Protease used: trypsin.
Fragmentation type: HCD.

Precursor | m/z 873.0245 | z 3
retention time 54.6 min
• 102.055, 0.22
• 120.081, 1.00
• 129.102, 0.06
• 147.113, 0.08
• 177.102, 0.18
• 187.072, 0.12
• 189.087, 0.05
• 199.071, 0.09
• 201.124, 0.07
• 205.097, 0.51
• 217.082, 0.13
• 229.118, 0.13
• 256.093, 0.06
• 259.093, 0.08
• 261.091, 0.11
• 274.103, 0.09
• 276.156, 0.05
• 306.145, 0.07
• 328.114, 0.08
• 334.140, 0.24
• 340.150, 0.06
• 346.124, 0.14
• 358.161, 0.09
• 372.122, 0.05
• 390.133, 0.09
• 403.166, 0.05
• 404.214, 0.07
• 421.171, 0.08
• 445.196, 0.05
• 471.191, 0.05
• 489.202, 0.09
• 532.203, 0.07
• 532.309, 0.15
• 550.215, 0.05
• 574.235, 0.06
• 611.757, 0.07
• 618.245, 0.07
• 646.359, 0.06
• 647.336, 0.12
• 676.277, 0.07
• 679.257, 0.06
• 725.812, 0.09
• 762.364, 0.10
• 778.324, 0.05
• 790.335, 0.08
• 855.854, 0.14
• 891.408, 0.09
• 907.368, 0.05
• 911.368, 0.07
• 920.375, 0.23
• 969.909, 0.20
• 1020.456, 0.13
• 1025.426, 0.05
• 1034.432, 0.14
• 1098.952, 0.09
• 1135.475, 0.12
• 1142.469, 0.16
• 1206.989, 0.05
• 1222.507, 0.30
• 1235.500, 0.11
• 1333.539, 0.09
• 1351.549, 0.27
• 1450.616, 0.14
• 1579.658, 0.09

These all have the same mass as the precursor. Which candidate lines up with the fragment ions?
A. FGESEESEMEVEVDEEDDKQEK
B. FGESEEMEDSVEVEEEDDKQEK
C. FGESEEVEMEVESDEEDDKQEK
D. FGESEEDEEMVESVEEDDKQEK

Candidate C. Matched fragment ions of the b and y series: 20 for A, 19 for B, 32 for C and 19 for D.

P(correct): 99%
Annotated peaks:
  102.055 imm E
  120.081 imm F
  129.102 y1-H2O
  147.113 y1
  177.102 a2
  187.072 GE internal
  189.087 ES-CO internal
  199.071 ES-H2O internal
  201.124 EV-CO internal
  205.097 b2
  217.082 ES internal
  229.118 EV internal
  256.093 GES-H2O internal
  259.093 EE internal
  261.091 EM internal
  274.103 GES internal
  276.156 y2
  306.145 a3
  328.114 ESE-H2O internal
  334.140 b3
  340.150 EEV-H2O internal
  346.124 ESE internal
  358.161 EEV internal
  372.122 EME-H2O internal
  390.133 EME internal
  403.166 b4-H2O
  404.214 y3
  421.171 b4
  445.196 SEEV internal
  489.202 EVEM internal
  532.203 b5-H2O
  532.309 y4
  550.215 b5
  611.757 y10^2
  647.336 y5
  676.277 y11^2
  679.257 b6
  725.812 y12^2
  762.364 y6
  778.324 b7
  790.335 y13^2
  855.854 y14^2
  891.408 y7
  907.368 b8
  911.368 y15-H2O^2
  920.375 y15^2
  969.909 y16^2
  1020.456 y8
  1025.426 y17-H2O^2
  1034.432 y17^2
  1098.952 y18^2
  1135.475 y9
  1142.469 y19^2
  1206.989 y20^2
  1222.507 y10
  1235.500 y21^2
  1333.539 y11-H2O
  1351.549 y11
  1450.616 y12
  1579.658 y13